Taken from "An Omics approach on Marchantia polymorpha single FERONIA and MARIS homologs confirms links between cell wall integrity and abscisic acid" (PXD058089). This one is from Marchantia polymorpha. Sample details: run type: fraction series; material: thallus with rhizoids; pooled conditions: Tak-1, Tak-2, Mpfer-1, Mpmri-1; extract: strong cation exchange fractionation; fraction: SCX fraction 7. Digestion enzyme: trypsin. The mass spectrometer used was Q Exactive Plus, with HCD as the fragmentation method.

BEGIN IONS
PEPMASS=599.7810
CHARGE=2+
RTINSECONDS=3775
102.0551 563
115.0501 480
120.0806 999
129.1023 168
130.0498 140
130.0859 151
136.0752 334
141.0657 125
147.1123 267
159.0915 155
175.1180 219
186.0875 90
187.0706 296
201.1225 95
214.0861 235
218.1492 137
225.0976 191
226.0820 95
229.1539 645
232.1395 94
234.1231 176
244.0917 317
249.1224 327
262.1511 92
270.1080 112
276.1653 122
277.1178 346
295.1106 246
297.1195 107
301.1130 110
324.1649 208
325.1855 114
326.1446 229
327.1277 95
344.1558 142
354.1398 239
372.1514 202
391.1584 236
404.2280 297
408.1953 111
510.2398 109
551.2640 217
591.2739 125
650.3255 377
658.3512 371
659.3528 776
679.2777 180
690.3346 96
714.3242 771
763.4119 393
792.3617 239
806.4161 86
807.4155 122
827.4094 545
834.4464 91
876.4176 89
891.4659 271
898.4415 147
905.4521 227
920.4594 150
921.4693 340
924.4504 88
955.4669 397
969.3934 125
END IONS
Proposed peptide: GGEGAIYM[+15.9949]WAK (99%)
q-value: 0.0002
Organism: Marchantia polymorpha
Order not shown by the fragments: none
Assignments: 147.1123 is y1 +K, 218.1492 is y2 +A, 404.2280 is y3 +W, 551.2640 is y4 +M[+15.9949], 714.3242 is y5 +Y, 827.4094 is y6 +I, 898.4415 is y7 +A, 955.4669 is y8 +G, 115.0501 is b2 +GG, 244.0917 is b3 +E, 301.1130 is b4 +G, 372.1514 is b5 +A, 129.1023 is y1-18, 130.0859 is y1-17, 201.1225 is y2-17, 650.3255 is y5-64, 763.4119 is y6-64, 834.4464 is y7-64, 891.4659 is y8-64, 226.0820 is b3-18, 354.1398 is b5-18, 344.1558 is a5, 102.0551 is Imm-E, 136.0752 is Imm-Y, 159.0915 is Imm-W